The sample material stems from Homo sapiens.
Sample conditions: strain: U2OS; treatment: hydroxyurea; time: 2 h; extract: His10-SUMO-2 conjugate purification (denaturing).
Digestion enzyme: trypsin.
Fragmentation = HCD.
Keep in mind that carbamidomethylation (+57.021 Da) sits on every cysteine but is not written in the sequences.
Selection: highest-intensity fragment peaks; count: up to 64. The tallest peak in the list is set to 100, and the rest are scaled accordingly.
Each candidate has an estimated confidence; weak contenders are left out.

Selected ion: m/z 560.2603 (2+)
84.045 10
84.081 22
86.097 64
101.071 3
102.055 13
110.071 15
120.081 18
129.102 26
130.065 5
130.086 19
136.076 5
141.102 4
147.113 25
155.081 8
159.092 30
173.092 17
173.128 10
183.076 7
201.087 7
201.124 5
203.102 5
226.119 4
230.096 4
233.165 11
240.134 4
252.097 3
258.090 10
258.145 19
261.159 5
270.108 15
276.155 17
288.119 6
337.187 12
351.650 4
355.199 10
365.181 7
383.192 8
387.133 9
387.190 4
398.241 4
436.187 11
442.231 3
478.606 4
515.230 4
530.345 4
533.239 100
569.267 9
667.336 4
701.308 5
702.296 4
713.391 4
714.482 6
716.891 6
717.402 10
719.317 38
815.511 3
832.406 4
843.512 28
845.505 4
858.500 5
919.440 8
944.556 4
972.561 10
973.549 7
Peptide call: EASLWPCEK, very strong, 99%
Monoisotopic mass: 1118.5066 Da
Cleavages seen: 7 of 8
Source protein: Zinc finger and BTB domain-containing protein 21 (ZBTB21, Q9ULJ3)
Measured neutral mass: 1118.506 Da
What each peak is:
84.045  imm. E-H2O
84.081  imm. K-NH3
86.097  imm. L/I
102.055  a1
129.102  y1-H2O
130.086  y1-NH3
147.113  y1
159.092  imm. W
173.092  a2
173.128  SL-CO internal
183.076  b2-H2O
201.087  b2
201.124  SL internal
230.096  PC-CO internal
258.090  PC internal
258.145  y2-H2O
270.108  b3-H2O
276.155  y2
288.119  b3
351.650  y5-NH3++
383.192  b4-H2O
387.133  PCE internal
436.187  y3
515.230  y4-H2O
533.239  y4
569.267  b5-H2O
701.308  y5-H2O
702.296  y5-NH3
719.317  y5
832.406  y6
919.440  y7